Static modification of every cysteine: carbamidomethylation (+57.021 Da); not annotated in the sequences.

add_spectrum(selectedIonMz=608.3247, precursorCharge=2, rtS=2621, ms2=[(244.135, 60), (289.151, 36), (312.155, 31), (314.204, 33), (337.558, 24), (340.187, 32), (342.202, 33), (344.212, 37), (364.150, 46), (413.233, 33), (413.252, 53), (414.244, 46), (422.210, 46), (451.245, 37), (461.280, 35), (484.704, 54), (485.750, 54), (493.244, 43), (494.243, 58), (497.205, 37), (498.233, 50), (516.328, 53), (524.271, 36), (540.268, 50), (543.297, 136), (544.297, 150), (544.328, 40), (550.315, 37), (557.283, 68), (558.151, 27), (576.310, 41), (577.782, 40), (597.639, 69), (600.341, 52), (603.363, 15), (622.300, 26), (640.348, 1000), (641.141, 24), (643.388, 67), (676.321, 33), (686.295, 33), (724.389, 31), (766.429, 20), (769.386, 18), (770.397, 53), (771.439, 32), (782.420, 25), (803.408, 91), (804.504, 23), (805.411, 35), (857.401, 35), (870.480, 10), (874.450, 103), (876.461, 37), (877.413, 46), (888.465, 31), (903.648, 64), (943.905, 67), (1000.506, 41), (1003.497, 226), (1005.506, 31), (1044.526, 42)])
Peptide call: VIEAYPPPAMK
Reliability: very high
Modified residues: none
Molecular formula: C57H90N12O15S
Intensity explained: 48%
Cleavages seen: 6 of 10
Protein match: GTPase Der (der, A5FIR0)
Protein positions: 368-378
Organism: Flavobacterium johnsoniae
Order taken from the database: V1-I2, P8-K11
Peak identities: 640.348 is y6 | 1003.497 is y9 | 543.297 is y5 | 874.450 is y8 | 803.408 is y7 | 494.243 is int PPPAM | 770.397 is b7 | 364.150 is int EAY | 493.244 is y9-H2O++ | 576.310 is b5 | 314.204 is a3 | 342.202 is b3 | 413.233 is b4

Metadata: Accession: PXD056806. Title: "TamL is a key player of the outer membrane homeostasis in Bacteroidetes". Source species: Flavobacterium johnsoniae. Sample details: medium: CYE medium. The peptides come from proteins digested with trypsin. Data were collected on timsTOF Pro.